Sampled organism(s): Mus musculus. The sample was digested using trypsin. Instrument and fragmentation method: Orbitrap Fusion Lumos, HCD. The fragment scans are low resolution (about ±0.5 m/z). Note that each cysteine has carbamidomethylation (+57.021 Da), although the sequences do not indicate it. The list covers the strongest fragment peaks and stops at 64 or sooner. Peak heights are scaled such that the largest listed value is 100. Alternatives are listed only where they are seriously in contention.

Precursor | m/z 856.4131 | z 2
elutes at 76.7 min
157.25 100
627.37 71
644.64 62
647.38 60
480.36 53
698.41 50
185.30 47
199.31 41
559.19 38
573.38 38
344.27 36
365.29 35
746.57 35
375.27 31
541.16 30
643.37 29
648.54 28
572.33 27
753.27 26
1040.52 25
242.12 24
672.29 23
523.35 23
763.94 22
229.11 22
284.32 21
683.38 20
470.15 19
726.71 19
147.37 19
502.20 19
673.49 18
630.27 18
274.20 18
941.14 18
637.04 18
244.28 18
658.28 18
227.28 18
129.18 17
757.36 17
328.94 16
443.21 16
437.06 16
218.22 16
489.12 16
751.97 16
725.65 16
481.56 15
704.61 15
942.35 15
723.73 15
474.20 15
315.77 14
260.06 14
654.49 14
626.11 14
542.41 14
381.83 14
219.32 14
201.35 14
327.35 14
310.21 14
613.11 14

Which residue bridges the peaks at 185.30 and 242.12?
The gap comes to 56.82. The residue that fits is glycine (G), residue mass 57.02.

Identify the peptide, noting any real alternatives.
1. ALGSDDLVNEAFDFAK (confidence 0.99)

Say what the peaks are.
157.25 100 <a2>
627.37 71 <y5>
644.64 62 <unassigned>
647.38 60 <unassigned>
480.36 53 <y4>
698.41 50 <y6>
185.30 47 <b2>
199.31 41 <unassigned>
559.19 38 <b6>
573.38 38 <unassigned>
344.27 36 <unassigned>
365.29 35 <y3>
746.57 35 <unassigned>
375.27 31 <unassigned>
541.16 30 <b6-H2O>
643.37 29 <unassigned>
648.54 28 <unassigned>
572.33 27 <unassigned>
753.27 26 <unassigned>
1040.52 25 <y9>
242.12 24 <b3>
672.29 23 <b7>
523.35 23 <unassigned>
763.94 22 <unassigned>
229.11 22 <unassigned>
284.32 21 <unassigned>
683.38 20 <unassigned>
470.15 19 <unassigned>
726.71 19 <unassigned>
147.37 19 <y1>
502.20 19 <unassigned>
673.49 18 <unassigned>
630.27 18 <unassigned>
274.20 18 <unassigned>
941.14 18 <unassigned>
637.04 18 <unassigned>
244.28 18 <unassigned>
658.28 18 <unassigned>
227.28 18 <unassigned>
129.18 17 <y1-H2O>
757.36 17 <unassigned>
328.94 16 <unassigned>
443.21 16 <unassigned>
437.06 16 <unassigned>
218.22 16 <y2>
489.12 16 <unassigned>
751.97 16 <unassigned>
725.65 16 <unassigned>
481.56 15 <y4 M+1>
704.61 15 <unassigned>
942.35 15 <unassigned>
723.73 15 <unassigned>
474.20 15 <unassigned>
315.77 14 <unassigned>
260.06 14 <unassigned>
654.49 14 <b7-H2O>
626.11 14 <unassigned>
542.41 14 <unassigned>
381.83 14 <unassigned>
219.32 14 <unassigned>
201.35 14 <unassigned>
327.35 14 <unassigned>
310.21 14 <unassigned>
613.11 14 <unassigned>

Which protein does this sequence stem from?
Nuclear receptor ROR-beta (Rorb, Q8R1B8), residues 343 to 358.

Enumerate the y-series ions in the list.
y1, y2, y3, y4, y5, y6 and y9.

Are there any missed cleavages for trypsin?
Zero missed sites.

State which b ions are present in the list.
b2, b3, b6 and b7.